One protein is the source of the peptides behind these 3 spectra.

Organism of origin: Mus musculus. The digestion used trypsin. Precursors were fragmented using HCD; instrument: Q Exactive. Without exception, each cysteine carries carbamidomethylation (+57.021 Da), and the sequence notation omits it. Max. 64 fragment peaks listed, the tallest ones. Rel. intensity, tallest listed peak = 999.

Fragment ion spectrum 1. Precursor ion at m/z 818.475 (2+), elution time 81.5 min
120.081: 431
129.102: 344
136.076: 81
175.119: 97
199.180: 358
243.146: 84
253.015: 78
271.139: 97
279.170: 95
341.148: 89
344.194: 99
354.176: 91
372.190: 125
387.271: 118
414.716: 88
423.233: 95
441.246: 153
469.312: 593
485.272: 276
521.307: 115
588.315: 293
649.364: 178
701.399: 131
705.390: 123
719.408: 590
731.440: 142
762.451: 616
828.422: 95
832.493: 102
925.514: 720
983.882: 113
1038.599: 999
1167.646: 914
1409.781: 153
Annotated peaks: 175.119: y_1 +R, 387.271: y_3 +VL, 649.364: y_5 +FD, 762.451: y_6 +L, 925.514: y_7 +Y, 1038.599: y_8 +L, 1167.646: y_9 +E, 1409.781: y_10 +K[GG], 705.390: y_10^2, 469.312: b_3 +LLK[GG], 485.272: y_4-NH3, 199.180: a_2, 344.194: K[GG]E-CO internal, 354.176: K[GG]E-H2O internal, 372.190: K[GG]E internal, 120.081: F immonium, 136.076: Y immonium
Proposed peptide: LLK[GG]ELYLFDVLR
Confidence: confident

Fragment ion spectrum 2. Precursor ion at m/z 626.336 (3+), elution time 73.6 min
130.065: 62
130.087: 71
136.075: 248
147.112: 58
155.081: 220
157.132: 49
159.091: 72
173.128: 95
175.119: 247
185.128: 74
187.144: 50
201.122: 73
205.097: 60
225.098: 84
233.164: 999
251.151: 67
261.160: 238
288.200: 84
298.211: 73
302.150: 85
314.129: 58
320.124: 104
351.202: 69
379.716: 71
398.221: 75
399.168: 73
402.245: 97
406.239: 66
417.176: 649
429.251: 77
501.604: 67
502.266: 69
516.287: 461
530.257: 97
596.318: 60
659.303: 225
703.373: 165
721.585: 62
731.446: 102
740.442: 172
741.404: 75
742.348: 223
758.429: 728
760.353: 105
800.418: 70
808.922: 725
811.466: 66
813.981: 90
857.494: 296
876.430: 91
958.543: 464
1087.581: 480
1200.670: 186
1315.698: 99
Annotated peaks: 175.119: y_1 +R, 288.200: y_2 +L, 402.245: y_3 +N, 516.287: y_4 +N, 758.429: y_5 +K[GG], 379.716: y_5^2, 857.494: y_6 +V, 429.251: y_6^2, 958.543: y_7 +T, 1087.581: y_8 +E, 1200.670: y_9 +L, 1315.698: y_10 +D, 808.922: y_13^2 +PGF, 261.160: b_2 +LF, 741.404: y_5-NH3, 233.164: a_2, 155.081: PG internal, 173.128: TV-CO internal, 201.122: TV internal, 205.097: GF internal, 302.150: FPG internal, 320.124: GFD internal, 417.176: PGFD internal, 530.257: PGFDL internal, 659.303: PGFDLE internal
Proposed peptide: LFPGFDLETVK[GG]NNLR
Confidence: confident

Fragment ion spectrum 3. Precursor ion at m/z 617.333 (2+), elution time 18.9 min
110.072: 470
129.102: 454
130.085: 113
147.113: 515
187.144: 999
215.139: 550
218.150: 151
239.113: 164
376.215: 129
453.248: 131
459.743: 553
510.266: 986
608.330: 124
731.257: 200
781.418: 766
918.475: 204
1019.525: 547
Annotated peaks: 147.113: y_1 +K, 218.150: y_2 +A, 376.215: y_4 +SA, 781.418: y_6 +YK[GG], 918.475: y_7 +H, 459.743: y_7^2, 1019.525: y_8 +T, 510.266: y_8^2, 215.139: b_2 +TL, 453.248: b_4 +TH, 129.102: y_1-H2O, 130.085: y_1-NH3, 187.144: a_2, 608.330: parent-H2O^2, 239.113: TH internal, 110.072: H immonium
Proposed peptide: TLTHYK[GG]SAAK
Confidence: confident

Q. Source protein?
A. Asparagine synthetase [glutamine-hydrolyzing] (Asns, Q61024).

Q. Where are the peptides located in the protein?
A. LFPGFDLETVKNNLR (222-236), LLKELYLFDVLR (393-404), TLTHYKSAAK (551-560).

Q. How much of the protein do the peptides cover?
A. Out of 561 residues, 37; that is 7%.